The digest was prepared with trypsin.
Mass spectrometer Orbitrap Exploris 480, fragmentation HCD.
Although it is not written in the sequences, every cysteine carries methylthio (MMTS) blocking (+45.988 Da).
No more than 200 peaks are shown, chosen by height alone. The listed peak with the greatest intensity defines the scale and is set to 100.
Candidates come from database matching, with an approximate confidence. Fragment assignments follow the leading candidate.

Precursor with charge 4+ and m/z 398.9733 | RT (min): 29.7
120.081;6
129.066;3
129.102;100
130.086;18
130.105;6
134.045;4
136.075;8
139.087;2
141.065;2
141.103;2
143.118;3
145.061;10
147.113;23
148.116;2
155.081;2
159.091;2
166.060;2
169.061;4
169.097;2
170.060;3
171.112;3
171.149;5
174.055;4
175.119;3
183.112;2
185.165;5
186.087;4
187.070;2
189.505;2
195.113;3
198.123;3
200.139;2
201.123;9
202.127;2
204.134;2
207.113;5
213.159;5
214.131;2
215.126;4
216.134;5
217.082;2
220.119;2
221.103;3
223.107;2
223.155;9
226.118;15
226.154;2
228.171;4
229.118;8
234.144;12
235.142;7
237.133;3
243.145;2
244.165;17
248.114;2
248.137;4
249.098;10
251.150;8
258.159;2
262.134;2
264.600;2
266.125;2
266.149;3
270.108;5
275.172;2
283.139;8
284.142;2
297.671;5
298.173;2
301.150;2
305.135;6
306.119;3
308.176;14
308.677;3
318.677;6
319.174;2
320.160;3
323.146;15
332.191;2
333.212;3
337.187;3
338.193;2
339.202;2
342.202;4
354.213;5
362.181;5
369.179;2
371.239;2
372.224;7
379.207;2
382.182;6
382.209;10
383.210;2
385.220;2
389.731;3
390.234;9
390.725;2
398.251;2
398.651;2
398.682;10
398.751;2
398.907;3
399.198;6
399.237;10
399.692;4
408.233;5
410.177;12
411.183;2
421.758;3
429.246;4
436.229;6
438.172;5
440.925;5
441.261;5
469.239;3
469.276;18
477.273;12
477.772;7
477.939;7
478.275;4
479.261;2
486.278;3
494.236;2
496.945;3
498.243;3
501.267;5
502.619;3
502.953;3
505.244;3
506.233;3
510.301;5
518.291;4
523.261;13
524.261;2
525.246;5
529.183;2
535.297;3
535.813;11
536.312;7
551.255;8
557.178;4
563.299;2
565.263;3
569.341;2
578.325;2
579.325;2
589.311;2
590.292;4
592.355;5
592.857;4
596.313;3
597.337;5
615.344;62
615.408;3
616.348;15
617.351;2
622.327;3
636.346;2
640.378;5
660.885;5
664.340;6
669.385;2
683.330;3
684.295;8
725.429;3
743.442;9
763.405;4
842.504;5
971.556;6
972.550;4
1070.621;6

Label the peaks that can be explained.
129.102: y1-18, 130.086: y1-17, 130.105: y1-18 13C, 145.061: b2, 147.113: y1, 148.116: y1 13C, 216.134: y2-18, 234.144: y2, 262.134: b5^2, 283.139: internal-PQG, 284.142: internal-PQG 13C, 308.176: y6^2, 308.677: y6^2 13C, 323.146: internal-GQH, 333.212: y3, 342.202: internal-IVE, 354.213: internal-KPQ, 372.224: y7^2, 379.207: internal-QHI, 382.182: a4, 382.209: internal-PQGV, 383.210: internal-PQGV 13C, 390.234: y4, 410.177: b4, 411.183: b4 13C, 421.758: y8^2, 436.229: internal-GQHI, 440.925: y12^3, 441.261: y12^3 13C, 469.239: internal-PQGVS, 477.273: y9-18^2, 477.772: y9-18^2 13C, 478.275: internal-QHIV, 479.261: internal-HIVE, 486.278: y9^2, 501.267: y5-17, 502.619: y14^3, 502.953: y14^3 13C, 506.233: b5-17, 518.291: y5, 523.261: b5, 524.261: b5 13C, 535.813: y10^2, 536.312: y10^2 13C, 592.355: y11^2, 592.857: y11^2 13C, 597.337: y6-18, 615.344: y6, 616.348: y6 13C, 617.351: y6 13C2, 622.327: b6, 660.885: y12^2, 725.429: y7-18, 743.442: y7, 842.504: y8, 971.556: y9, 1070.621: y10

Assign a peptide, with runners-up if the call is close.
SGQHIVEVKPQGVSK
Confidence in the match: 0.99

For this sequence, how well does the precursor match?
-2.6 ppm, based on a calculated m/z of 398.9743.

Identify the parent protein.
Uncharacterized protein (AXG93_2145s1830, A0A176VZR0), residues 491 to 505.

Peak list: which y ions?
y1, y2, y3, y4, y5, y6, y7, y8, y9, y10, y11, y12 and y14.